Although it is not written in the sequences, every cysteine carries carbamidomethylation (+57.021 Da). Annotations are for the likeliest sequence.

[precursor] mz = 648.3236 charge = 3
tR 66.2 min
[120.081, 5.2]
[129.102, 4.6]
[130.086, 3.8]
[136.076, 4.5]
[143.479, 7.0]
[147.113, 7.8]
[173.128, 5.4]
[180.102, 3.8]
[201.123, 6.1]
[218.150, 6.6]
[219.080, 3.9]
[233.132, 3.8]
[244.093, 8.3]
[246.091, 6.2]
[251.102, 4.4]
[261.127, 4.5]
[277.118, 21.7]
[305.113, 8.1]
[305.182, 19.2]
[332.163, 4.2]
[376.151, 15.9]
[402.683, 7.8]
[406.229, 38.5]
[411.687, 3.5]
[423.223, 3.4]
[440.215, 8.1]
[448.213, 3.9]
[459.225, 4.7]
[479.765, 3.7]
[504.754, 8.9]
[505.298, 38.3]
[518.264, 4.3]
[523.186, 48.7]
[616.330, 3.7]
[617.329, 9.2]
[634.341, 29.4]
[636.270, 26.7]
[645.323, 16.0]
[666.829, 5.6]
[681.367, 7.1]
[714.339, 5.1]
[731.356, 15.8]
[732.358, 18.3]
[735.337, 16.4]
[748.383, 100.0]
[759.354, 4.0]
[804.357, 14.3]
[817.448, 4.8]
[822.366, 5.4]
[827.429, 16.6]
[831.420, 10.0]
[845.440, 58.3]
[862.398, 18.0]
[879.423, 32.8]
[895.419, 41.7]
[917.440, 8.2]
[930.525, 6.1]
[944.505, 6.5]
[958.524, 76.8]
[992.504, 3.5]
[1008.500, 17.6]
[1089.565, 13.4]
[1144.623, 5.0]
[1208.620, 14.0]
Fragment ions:
147.11,y1
218.15,y2
305.18,y3
406.23,y4
505.30,y5
634.34,y6
748.38,y7
895.42,y8
448.21,y8 2+
1008.50,y9
504.75,y9 2+
1208.62,y11
523.19,b4
636.27,b5
735.34,b6
822.37,b7
129.10,y1-H2O
130.09,y1-NH3
201.12,y2-NH3
616.33,y6-H2O
731.36,y7-NH3
831.42,y8-CH4SO
944.51,y9-CH4SO
1144.62,y11-CH4SO
804.36,b7-H2O
917.44,b8-H2O
233.13,internal LM[Oxidation]-CO
244.09,internal NE
261.13,internal LM[Oxidation]
136.08,Imm-Y
Rank 1: [Acetyl]-DYAMIVSLLM[Oxidation]NEVTSAK
Assignment confidence: 0.75
Close rivals: none in contention

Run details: Sample: Caenorhabditis elegans. Enzyme used for proteolysis: trypsin. Acquired on Orbitrap Ascend.